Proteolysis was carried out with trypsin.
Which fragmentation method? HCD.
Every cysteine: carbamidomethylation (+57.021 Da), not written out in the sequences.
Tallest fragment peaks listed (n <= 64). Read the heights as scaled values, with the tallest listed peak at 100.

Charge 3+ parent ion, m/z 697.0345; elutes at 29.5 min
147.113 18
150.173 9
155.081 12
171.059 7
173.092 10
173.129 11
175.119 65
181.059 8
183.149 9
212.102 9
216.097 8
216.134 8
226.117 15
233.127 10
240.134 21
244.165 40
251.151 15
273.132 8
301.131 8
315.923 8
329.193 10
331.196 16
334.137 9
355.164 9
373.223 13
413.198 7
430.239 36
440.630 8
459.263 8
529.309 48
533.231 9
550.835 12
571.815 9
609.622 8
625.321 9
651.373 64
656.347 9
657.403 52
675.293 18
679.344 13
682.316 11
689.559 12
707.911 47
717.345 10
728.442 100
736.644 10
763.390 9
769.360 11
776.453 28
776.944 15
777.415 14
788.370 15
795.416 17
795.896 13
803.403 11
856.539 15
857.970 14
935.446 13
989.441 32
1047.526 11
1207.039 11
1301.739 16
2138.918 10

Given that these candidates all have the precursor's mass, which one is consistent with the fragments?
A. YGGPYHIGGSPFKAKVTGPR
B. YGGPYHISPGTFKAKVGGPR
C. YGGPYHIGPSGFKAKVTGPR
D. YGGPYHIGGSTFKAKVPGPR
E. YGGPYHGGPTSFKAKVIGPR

A. b and y ions with a match: 16 for A, 9 for B, 14 for C, 11 for D and 6 for E.

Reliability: 99%
Marked peaks: 728.442 -> y7+, 175.119 -> y1+, 651.373 -> y13++, 657.403 -> y6+, 529.309 -> y5+, 707.911 -> y14++, 430.239 -> y4+, 989.441 -> b10+, 776.453 -> y15++, 675.293 -> b6+, 1301.739 -> y13+, 856.539 -> y8+, 788.370 -> b7+, 251.151 -> int. HI, 857.970 -> y16++, 373.223 -> int. PFK, 550.835 -> y10++, 155.081 -> int. GP, 329.193 -> y3+, 212.102 -> int. GGP, 301.131 -> int. YH